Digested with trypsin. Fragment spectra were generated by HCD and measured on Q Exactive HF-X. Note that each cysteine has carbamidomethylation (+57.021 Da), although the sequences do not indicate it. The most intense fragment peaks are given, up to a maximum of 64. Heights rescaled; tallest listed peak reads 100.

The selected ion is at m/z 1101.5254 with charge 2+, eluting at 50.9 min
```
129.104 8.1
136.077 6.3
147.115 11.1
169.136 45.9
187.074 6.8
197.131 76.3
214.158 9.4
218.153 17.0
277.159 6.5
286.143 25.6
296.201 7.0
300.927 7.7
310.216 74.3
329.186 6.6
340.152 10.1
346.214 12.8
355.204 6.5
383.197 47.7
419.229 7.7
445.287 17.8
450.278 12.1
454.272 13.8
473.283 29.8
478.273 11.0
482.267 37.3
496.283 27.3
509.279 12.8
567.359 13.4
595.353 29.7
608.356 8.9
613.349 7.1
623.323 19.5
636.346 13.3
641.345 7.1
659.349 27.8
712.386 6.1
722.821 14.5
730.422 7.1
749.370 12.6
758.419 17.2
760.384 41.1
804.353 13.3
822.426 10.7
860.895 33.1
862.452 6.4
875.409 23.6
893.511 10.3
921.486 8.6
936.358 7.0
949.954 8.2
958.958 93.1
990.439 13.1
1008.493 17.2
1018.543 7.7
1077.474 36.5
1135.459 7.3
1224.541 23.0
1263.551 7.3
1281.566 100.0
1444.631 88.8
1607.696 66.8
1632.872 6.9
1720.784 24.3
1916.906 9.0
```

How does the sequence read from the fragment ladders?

For precursor m/z 1101.5254 and charge 2+: neutral mass 2201.036 Da.

y-ion series, C-terminus onward, starting at 19.018 (water plus a proton):
y1 147.115: +128.097 = K
y2 218.153: +71.038 = A
y3 346.214: +128.061 = Q
y4 509.279: +163.065 = Y
y5 623.323: +114.044 = N
y6 760.384: +137.061 = H
y7 875.409: +115.025 = D
y8 990.439: +115.030 = D
y9 1077.474: +87.035 = S
y10 1224.541: +147.067 = F
y11 1281.566: +57.025 = G
y12 1444.631: +163.065 = Y
y13 1607.696: +163.065 = Y
y14 1720.784: +113.088 = L/I
y16 1916.906: +196.122 = maybe P + V; order not shown
Remaining mass between the last y ion and MH+: 285.14 = maybe E + R, or V + W; order not shown

The b series is read from the N-terminus and starts from a proton (1.007):
b ion 187.074: +186.067 = maybe W, or A + D, or E + G; order not shown
b ion 286.143: +99.069 = V
b ion 383.197: +97.054 = P
b ion 482.267: +99.070 = V
b ion 595.353: +113.086 = L/I
b ion 758.419: +163.066 = Y
b ion 921.486: +163.067 = Y

Reading, N- to C-terminus: (186.067 Da)VPVLYYGFSDDHNYQAK (unresolved stretches are given as masses). L = Leu or Ile.

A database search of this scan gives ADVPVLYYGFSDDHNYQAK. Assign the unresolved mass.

The gap of 186.067 is AD, calculated 186.064.
The whole peptide comes to 2201.007 Da, against 2201.036 measured.

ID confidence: high
Interpreted peaks:
129.104 → y1-H2O
136.077 → Y immonium
147.115 → y1
169.136 → int. VP-CO
187.074 → b2
197.131 → int. VP
218.153 → y2
277.159 → int. LY
286.143 → b3
296.201 → int. VPV
310.216 → int. PVL
329.186 → y3-NH3
346.214 → y3
355.204 → a4
383.197 → b4
454.272 → a5
473.283 → int. PVLY
482.267 → b5
509.279 → y4
567.359 → a6
595.353 → b6
623.323 → y5
636.346 → int. PVLYY
722.821 → y12²⁺
730.422 → a7
758.419 → b7
760.384 → y6
804.353 → y13²⁺
860.895 → y14²⁺
875.409 → y7
921.486 → b8
949.954 → y16-H2O²⁺
958.958 → y16²⁺
990.439 → y8
1008.493 → y17²⁺
1077.474 → y9
1224.541 → y10
1263.551 → y11-H2O
1281.566 → y11
1444.631 → y12
1607.696 → y13
1720.784 → y14
1916.906 → y16